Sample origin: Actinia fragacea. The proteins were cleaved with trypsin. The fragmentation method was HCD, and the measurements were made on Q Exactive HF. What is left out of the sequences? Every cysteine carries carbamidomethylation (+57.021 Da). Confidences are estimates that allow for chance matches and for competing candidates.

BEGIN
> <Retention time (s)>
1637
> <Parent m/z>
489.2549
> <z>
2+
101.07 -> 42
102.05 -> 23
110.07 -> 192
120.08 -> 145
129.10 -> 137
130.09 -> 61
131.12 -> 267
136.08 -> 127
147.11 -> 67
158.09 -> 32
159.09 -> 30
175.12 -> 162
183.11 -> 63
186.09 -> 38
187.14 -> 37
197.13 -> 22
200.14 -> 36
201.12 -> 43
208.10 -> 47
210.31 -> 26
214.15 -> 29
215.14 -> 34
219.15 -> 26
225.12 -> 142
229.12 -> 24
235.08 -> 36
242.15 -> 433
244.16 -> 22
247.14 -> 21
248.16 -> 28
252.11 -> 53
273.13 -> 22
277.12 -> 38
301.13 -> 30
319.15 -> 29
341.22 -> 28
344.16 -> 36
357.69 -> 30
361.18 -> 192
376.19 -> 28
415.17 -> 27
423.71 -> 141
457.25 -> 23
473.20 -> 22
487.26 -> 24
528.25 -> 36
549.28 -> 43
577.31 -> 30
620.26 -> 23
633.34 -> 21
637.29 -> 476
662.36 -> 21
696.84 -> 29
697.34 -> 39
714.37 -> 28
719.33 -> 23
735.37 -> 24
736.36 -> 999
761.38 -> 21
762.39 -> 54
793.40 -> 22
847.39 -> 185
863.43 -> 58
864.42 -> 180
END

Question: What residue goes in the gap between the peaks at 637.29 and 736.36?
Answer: A gap of 99.07 fits valine (V), residue mass 99.07.

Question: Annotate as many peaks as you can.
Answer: [(101.07, "Q immonium"), (102.05, "E immonium"), (120.08, "F immonium"), (158.09, "y1-17"), (175.12, "y1"), (214.15, "a2"), (219.15, "internal VF-28"), (225.12, "b2-17"), (242.15, "b2"), (247.14, "internal VF"), (277.12, "internal FE"), (319.15, "y5^2+"), (341.22, "b3"), (344.16, "y3-17"), (361.18, "y3"), (376.19, "internal VFE"), (423.71, "y7-18^2+"), (473.20, "y4-17"), (620.26, "y5-17"), (637.29, "y5"), (719.33, "y6-17"), (736.36, "y6"), (847.39, "y7-17"), (864.42, "y7")]

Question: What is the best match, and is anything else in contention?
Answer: IQVFEGER
How sure: 0.99

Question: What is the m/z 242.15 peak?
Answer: The peak at m/z 242.15 is the ion b2, which here means the first 2 residues (IQ), charge 1+.